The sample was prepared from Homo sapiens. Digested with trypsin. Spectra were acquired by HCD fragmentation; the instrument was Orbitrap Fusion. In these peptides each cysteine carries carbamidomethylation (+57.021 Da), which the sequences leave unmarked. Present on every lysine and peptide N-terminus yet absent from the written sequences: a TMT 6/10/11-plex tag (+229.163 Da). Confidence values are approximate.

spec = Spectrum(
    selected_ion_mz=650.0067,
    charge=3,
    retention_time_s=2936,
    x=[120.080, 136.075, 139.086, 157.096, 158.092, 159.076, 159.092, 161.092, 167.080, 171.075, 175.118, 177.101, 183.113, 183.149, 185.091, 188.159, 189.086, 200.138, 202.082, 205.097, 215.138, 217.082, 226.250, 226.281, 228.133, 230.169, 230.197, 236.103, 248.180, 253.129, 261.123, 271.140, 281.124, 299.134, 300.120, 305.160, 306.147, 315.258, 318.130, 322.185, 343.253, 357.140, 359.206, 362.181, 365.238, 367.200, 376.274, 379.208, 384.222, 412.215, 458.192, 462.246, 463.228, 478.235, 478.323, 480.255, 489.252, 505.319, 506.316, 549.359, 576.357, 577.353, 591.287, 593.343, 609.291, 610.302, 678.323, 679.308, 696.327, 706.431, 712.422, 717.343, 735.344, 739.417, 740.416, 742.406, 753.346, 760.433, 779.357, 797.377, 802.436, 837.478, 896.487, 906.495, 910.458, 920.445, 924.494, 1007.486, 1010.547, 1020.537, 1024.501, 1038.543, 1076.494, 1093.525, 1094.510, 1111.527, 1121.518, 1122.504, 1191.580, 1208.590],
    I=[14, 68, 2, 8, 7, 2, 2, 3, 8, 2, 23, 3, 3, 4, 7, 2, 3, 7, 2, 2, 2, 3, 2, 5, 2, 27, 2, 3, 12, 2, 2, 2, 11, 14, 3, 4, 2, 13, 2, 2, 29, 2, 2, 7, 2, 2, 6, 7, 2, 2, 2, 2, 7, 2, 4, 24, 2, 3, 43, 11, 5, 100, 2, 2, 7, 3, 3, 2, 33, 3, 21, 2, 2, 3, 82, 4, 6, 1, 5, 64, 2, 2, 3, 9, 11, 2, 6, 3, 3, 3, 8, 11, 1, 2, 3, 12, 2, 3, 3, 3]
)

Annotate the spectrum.
  175.118 y1
  322.185 y2
  379.208 y3
  480.255 y4
  609.291 y5
  696.327 y6
  797.377 y7
  910.458 y8
  1024.501 y9
  1111.527 y10
  1208.590 y11
  343.253 b1
  506.316 b2
  577.353 b3
  740.416 b4
  924.494 b6
  1038.543 b7
  158.092 y1-NH3
  305.160 y2-NH3
  362.181 y3-NH3
  462.246 y4-H2O
  463.228 y4-NH3
  591.287 y5-H2O
  678.323 y6-H2O
  679.308 y6-NH3
  1007.486 y9-NH3
  1093.525 y10-H2O
  1094.510 y10-NH3
  906.495 b6-H2O
  1020.537 b7-H2O
  315.258 a1
  478.323 a2
  549.359 a3
  712.422 a4
  1010.547 a7
  157.096 PS-CO internal
  159.076 TG internal
  161.092 TS-CO internal
  167.080 PS-H2O internal
  171.075 TS-H2O internal
  177.101 GF-CO internal
  185.091 PS internal
  189.086 TS internal
  200.138 NI-CO internal
  202.082 SN internal
  205.097 GF internal
  215.138 IT internal
  217.082 SE internal
  228.133 NI internal
  261.123 YP internal
  281.124 PSN-H2O internal
  299.134 PSN internal
  300.120 TSE-H2O internal
  318.130 TSE internal
  412.215 PSNI internal
  120.080 immonium F
  136.075 immonium Y
  230.169 whole tag

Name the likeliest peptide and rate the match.
  IYAYPSNITSETGFR (confidence 0.99)

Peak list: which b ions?
b1, b2, b3, b4, b6 and b7.

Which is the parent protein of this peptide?
Transmembrane protein 192 (TMEM192, Q8IY95), residues 212 to 226.